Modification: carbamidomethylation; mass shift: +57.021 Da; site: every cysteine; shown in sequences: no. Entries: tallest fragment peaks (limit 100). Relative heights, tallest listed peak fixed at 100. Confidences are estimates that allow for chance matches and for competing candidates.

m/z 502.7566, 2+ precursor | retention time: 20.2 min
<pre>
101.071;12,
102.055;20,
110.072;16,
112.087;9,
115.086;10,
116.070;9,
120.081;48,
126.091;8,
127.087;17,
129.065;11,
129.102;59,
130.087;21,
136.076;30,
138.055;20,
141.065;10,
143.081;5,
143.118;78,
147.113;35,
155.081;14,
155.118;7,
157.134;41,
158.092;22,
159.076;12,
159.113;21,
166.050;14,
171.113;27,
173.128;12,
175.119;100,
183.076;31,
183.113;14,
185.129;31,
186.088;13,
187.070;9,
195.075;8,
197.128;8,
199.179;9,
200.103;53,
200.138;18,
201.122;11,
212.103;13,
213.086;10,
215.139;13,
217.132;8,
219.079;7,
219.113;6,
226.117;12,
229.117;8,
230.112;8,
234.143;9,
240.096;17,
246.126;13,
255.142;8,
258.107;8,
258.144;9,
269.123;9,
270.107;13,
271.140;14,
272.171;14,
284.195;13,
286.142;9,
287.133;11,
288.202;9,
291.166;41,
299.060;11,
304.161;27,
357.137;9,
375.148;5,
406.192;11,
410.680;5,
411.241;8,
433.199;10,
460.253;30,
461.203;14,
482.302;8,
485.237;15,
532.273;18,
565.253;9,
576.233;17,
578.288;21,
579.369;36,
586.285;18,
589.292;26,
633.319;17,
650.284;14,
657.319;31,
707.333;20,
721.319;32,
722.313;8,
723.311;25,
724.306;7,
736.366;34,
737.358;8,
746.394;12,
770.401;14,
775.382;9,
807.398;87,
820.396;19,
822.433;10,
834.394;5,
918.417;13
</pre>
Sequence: GLIAM[+15.9949]PDGSK (99%)
Calculated monoisotopic mass: 1003.5008 Da | Precursor error: -2.2 ppm | Protein: Porphobilinogen deaminase, chloroplastic (PTTT1_LOCUS54484, A0A8J9TGU4) | Residues: 270-279 | Organism: Phaeodactylum tricornutum | Observed mass: 1003.499 Da | Residues the ladder does not order: G1-L2, M5-P6
Peak identities:
129.102  y1-H2O
130.087  y1-NH3
143.118  a2
147.113  y1
171.113  b2
234.143  y2
284.195  b3
291.166  y3
406.192  y4
485.237  y5-H2O
586.285  y6-CH4SO
650.284  y6
657.319  y7-CH4SO
721.319  y7
770.401  y8-CH4SO
834.394  y8
Probably co-isolated: AQAFEGVER (2+), giving y1 175.119, b2 200.103, b3 271.140, y2 304.161, y4 460.253, y5 589.292, y6 736.366, y7 807.398

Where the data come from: Source species: Phaeodactylum tricornutum. The study provides a reference proteome of the model diatom Phaeodactylum tricornutum under nitrogen shortage. Cells were grown for 7 days in triplicate flasks in nitrogen-rich (10N10P) or nitrate-free (00N10P) artificial seawater medium, and proteomes were compared by label-free quantitative proteomics. Experimental condition: strain: Pt1 CCMP2561; material: cells; time: 7 days. The digestion used trypsin. Spectra from Q Exactive HF, fragmentation method HCD.